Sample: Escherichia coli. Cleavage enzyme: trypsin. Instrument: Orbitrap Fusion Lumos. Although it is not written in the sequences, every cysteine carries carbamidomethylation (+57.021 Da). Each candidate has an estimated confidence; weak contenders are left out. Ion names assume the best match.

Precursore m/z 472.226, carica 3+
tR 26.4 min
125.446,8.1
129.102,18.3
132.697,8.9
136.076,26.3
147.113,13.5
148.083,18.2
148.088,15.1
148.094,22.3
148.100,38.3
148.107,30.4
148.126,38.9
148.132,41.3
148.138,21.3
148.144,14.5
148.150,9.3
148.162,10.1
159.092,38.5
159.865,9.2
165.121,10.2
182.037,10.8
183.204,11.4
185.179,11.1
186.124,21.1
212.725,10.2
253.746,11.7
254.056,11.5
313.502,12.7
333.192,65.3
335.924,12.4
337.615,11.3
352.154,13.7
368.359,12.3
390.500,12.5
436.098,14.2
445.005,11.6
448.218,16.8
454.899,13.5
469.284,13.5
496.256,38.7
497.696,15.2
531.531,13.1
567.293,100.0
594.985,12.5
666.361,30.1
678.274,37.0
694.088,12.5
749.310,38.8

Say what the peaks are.
y1-18 = 129.102, imm Y = 136.076, y1 = 147.113, imm W = 159.092, b2 = 186.124, y2 = 333.192, b4 = 448.218, y3 = 496.256, y4 = 567.293, y5 = 666.361, b6 = 678.274, b7 = 749.310

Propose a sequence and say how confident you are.
GKDFDDAVAYWK [near certain, 99%]

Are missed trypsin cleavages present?
Yes, 1: after K2.